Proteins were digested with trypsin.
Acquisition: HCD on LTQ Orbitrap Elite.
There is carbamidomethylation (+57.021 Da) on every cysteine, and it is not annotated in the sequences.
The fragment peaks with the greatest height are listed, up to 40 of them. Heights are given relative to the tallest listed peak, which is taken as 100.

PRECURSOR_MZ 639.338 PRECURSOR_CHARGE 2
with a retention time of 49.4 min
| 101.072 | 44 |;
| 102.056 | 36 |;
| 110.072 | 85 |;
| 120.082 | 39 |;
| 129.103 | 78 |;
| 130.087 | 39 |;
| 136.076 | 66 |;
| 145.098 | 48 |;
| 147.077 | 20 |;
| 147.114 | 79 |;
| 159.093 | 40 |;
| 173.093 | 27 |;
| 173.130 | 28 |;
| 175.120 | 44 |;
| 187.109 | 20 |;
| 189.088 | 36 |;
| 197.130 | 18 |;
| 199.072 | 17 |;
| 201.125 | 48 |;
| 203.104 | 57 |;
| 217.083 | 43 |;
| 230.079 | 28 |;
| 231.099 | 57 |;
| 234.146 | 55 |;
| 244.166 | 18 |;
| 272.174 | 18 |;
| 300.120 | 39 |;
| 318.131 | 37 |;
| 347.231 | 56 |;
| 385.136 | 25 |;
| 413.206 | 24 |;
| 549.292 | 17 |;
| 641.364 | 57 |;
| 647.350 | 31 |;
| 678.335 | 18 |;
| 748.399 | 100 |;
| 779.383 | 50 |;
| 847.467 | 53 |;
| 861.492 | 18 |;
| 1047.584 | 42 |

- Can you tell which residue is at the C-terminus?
  R (arginine).

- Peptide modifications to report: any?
  No modifications to list.

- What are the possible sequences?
  #1 TESLVTSGQISR (confidence 90%)

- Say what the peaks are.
  748.399 -> y7 | 231.099 -> b2 | 203.104 -> a2 | 847.467 -> y8 | 175.120 -> y1 | 101.072 -> imm. Q | 1047.584 -> y10 | 300.120 -> b3-H2O | 318.131 -> b3 | 102.056 -> imm. E | 647.350 -> y6 | 413.206 -> b4-H2O

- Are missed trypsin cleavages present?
  The peptide contains none.

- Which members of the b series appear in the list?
  b2 and b3.

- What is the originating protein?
  Mitochondrial genome maintenance protein MGM101 (MGM101, Q5AI97), residues 166 to 177.